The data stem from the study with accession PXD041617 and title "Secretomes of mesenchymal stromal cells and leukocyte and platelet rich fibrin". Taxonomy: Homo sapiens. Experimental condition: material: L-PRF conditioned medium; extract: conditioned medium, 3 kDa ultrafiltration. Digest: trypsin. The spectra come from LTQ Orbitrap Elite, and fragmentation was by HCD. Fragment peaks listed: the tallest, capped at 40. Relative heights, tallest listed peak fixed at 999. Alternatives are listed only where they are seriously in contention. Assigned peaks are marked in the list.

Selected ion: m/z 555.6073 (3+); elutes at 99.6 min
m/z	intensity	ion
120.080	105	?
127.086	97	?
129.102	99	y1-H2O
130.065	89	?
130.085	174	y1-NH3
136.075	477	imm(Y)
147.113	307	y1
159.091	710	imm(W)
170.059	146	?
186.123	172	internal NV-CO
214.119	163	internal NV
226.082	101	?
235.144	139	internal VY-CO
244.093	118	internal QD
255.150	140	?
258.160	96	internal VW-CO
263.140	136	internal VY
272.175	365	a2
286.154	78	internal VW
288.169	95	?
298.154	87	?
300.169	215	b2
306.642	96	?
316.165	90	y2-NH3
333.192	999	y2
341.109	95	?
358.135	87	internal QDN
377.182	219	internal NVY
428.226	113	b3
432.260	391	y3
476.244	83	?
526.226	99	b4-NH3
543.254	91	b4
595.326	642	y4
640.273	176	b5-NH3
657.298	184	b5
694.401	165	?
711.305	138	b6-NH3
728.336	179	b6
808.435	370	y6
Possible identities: {"WLQDNAENVYVWK": 0.99}
Intensity explained: 84%
Bonds covered: 10 of 12
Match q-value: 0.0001
Organism: Homo sapiens